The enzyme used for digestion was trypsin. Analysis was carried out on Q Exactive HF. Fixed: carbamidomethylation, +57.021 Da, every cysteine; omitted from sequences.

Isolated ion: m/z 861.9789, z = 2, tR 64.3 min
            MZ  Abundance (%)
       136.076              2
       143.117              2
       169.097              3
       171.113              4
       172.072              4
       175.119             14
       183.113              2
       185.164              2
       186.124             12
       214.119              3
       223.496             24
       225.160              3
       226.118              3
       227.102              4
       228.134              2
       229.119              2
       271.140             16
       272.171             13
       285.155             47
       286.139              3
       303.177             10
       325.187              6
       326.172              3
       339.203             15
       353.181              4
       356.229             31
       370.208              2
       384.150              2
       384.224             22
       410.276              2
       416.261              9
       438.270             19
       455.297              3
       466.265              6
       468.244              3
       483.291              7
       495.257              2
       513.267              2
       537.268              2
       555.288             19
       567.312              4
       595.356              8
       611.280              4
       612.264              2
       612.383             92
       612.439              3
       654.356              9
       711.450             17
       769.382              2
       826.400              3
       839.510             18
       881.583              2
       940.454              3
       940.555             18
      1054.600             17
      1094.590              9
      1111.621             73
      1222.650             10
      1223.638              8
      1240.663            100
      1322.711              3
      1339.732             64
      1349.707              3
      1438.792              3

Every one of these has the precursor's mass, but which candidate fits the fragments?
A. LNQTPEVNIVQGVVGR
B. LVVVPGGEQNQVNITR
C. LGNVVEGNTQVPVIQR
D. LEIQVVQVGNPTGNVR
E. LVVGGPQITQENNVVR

Final answer: C, LGNVVEGNTQVPVIQR.

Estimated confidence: 99%
Assigned peaks:
mz,ion
143.117,a2
171.113,b2
172.072,int. GN
175.119,y1
186.124,int. NV-CO
214.119,int. NV
228.134,int. QV
229.119,int. VE
271.140,int. GNV
285.155,b3
286.139,int. VEG
303.177,y2
325.187,int. QVP
356.229,a4
370.208,int. GNVV
384.224,b4
416.261,y3
438.270,int. PVIQ
455.297,a5
466.265,b5-NH3
483.291,b5
595.356,y5-NH3
612.383,y5
711.450,y6
839.510,y7
940.555,y8
1054.600,y9
1094.590,y10-NH3
1111.621,y10
1222.650,y11-H2O
1223.638,y11-NH3
1240.663,y11
1322.711,y12-NH3
1339.732,y12
1438.792,y13